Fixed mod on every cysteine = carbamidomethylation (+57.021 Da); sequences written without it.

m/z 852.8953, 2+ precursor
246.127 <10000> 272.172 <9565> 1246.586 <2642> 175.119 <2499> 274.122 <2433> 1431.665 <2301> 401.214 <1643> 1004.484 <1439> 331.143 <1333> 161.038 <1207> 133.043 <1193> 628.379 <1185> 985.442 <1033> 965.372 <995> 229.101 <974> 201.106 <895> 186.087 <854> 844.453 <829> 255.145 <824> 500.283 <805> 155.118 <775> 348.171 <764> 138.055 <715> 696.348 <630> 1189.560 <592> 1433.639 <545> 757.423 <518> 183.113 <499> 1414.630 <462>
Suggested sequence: CIGQGGQCSEKVEPR - 99%
Elemental formula: C67H113N23O25S2
Calculated monoisotopic mass: 1703.7719 Da
Precursor mass error: +2.4 ppm
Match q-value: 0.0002
From protein: Complement factor properdin (CFP, F6SP74)
Protein's organism: Equus caballus
Precursor neutral mass: 1703.776 Da
Peak annotations: 133.043: a1; 175.119: y1; 186.087: internal GQ; 246.127: a2; 255.145: y2-NH3; 272.172: y2; 274.122: b2; 331.143: b3; 401.214: y3; 500.283: y4; 628.379: y5; 757.423: y6; 844.453: y7; 1004.484: y8; 1189.560: y10; 1246.586: y11; 1414.630: y13-NH3; 1431.665: y13

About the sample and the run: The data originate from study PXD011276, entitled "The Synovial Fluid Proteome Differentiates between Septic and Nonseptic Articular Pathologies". The origin of the sample is Equus caballus. Sample conditions: material: synovial fluid; health: osteochondrosis; extract: ProteoMiner low-abundance protein enrichment, on-bead tryptic digest. Proteins were cut into peptides with trypsin. Recorded on Q Exactive.